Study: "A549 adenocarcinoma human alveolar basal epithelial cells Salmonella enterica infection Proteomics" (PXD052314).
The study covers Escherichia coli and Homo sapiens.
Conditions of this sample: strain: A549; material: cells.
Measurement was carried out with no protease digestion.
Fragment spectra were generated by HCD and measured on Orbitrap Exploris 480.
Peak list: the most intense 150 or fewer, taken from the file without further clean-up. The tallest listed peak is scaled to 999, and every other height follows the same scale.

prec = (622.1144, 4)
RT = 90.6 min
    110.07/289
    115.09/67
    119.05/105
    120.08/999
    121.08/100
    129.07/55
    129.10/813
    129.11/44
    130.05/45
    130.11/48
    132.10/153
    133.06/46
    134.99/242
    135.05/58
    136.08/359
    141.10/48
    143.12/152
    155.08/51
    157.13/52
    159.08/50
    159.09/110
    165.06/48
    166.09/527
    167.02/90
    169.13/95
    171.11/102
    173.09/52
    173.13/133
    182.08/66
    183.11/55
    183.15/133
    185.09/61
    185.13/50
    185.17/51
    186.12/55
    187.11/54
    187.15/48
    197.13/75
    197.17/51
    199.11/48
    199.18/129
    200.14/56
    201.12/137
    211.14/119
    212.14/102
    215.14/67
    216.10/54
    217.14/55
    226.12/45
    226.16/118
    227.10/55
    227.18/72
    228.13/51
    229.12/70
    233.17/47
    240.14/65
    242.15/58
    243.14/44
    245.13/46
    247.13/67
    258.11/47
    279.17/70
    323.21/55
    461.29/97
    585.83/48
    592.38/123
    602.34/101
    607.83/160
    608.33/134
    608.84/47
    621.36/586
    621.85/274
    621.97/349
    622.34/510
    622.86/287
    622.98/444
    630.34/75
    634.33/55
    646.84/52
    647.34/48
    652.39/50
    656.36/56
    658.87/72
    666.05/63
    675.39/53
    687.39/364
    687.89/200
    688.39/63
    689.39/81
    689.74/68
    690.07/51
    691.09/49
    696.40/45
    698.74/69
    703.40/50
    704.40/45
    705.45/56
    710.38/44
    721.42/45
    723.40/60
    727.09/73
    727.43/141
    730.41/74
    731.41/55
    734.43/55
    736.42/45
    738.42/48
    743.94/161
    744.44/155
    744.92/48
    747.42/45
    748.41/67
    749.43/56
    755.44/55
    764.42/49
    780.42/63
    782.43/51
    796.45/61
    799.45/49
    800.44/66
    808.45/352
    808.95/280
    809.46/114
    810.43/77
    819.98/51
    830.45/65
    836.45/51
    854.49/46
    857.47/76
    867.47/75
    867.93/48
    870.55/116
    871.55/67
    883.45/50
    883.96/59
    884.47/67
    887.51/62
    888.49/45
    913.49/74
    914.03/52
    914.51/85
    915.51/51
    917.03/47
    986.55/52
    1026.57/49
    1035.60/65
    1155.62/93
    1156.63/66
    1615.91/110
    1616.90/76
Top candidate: PLLHPERFVNLGIEPPKGVLLF
Posterior probability: 90%
PTMs: none
Formula: C120H189N29O28
Theoretical neutral mass: 2484.4257 Da
Intensity explained: 28%
Bond coverage: 11 of 21
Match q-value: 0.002
Source protein: 26S proteasome regulatory subunit 7 (PSMC2, P35998)
Precursor neutral mass: 2484.428 Da
Assignments:
  110.07 immonium H
  120.08 immonium F
  121.08 immonium F isotope
  129.11 immonium R
  166.09 y1
  183.15 a2
  211.14 b2
  279.17 y2
  323.21 int. PPK
  461.29 b4
  592.38 int. PPKGVL
  602.34 b10++
  658.87 b11++
  687.39 b6
  688.39 b6 isotope
  698.74 b19+++
  721.42 y19+++
  736.42 b20+++
  743.94 b13++
  744.44 b13++ isotope
  799.45 b14-H2O++
  808.45 b14++
  808.95 b14++ isotope
  870.55 y8
  871.55 y8 isotope
  1615.91 b14